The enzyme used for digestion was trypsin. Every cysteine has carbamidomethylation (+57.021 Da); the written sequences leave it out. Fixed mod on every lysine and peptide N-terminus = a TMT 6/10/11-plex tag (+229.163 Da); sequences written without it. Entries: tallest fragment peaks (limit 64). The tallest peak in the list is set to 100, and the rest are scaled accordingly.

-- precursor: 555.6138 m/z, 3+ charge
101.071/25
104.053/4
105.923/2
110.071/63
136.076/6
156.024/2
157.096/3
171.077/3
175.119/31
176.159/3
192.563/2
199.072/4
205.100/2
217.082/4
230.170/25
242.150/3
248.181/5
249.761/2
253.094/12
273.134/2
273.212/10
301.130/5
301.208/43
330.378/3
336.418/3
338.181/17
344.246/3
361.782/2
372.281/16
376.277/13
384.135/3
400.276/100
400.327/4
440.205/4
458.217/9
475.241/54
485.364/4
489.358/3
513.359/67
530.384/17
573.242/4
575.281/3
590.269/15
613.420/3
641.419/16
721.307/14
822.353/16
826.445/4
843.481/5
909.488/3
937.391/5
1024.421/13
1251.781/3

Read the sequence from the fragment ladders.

With a charge of 3+, the precursor at m/z 555.6138 amounts to 1663.820 Da as a neutral molecule.

Start at 19.018 (water plus a proton) and follow the y series from the C-terminus:
y1 175.119: +156.101 = R
y2 338.181: +163.062 = Y
y3 475.241: +137.060 = H
y4 590.269: +115.028 = D
y5 721.307: +131.038 = M
y6 822.353: +101.046 = T
y7 937.391: +115.038 = D
y8 1024.421: +87.030 = S
From the end of the y ladder to the whole peptide (MH+): 640.41 = a gap (residues unknown)

The b series is read from the N-terminus and starts from a proton (1.007):
b1 301.208: +300.201 = A with the terminal +229.16
b2 400.276: +99.068 = V
b3 513.359: +113.083 = L/I
b4 641.419: +128.060 = Q
b6 843.481: +202.062 = maybe A + M, or D + S; order not shown

The sequence assigned to this spectrum is AVLQSDTMDHYR, and its computed mass is 1663.819 Da. The mass differences alone cannot distinguish L from I.

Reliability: 99%
Marked peaks: [(175.119, "y1"), (338.181, "y2"), (475.241, "y3"), (590.269, "y4"), (721.307, "y5"), (822.353, "y6"), (937.391, "y7"), (1024.421, "y8"), (301.208, "b1"), (400.276, "b2"), (513.359, "b3"), (641.419, "b4"), (843.481, "b6"), (458.217, "y3-NH3"), (573.242, "y4-NH3"), (826.445, "b6-NH3"), (273.212, "a1"), (372.281, "a2"), (485.364, "a3"), (613.420, "a4"), (199.072, "internal DT-H2O"), (217.082, "internal DT"), (242.150, "internal LQ"), (253.094, "internal DH"), (273.134, "internal HY-CO"), (301.130, "internal HY"), (384.135, "internal MDH"), (101.071, "imm Q"), (104.053, "imm M"), (110.071, "imm H"), (136.076, "imm Y"), (230.170, "intact tag")]